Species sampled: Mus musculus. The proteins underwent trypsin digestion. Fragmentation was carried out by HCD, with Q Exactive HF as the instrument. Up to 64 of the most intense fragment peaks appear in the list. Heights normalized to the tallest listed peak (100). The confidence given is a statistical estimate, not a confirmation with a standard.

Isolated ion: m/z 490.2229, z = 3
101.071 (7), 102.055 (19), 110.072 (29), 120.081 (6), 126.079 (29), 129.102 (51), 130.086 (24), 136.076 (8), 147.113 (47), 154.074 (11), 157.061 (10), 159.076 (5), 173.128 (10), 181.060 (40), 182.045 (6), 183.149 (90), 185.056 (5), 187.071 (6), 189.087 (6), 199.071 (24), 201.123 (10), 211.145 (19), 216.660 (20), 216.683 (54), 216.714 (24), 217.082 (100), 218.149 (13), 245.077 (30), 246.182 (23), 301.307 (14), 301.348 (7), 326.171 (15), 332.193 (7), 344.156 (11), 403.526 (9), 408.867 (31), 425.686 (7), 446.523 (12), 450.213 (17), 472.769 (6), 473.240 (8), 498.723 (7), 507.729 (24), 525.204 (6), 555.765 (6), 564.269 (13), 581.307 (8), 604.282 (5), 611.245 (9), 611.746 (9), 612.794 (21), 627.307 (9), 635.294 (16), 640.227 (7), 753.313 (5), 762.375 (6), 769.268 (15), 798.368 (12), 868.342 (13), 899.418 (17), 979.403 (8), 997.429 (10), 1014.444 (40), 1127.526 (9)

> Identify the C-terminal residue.
That is lysine (K).

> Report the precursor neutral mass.
Evaluating 3 × (m/z − 1.00728) gives 1467.647 Da.

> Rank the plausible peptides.
DEPIDTGNHDEVK, firm, 99%

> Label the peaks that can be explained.
102.055 immonium E
110.072 immonium H
129.102 y1-H2O
130.086 y1-NH3
147.113 y1
217.082 a2
245.077 b2
246.182 y2
326.171 int. PID
408.867 y11 3+
450.213 y8 2+
498.723 y9-H2O 2+
507.729 y9 2+
564.269 y10 2+
604.282 y11-NH3 2+
612.794 y11 2+
627.307 y5
798.368 y7
899.418 y8
979.403 b9
997.429 y9-NH3
1014.444 y9
1127.526 y10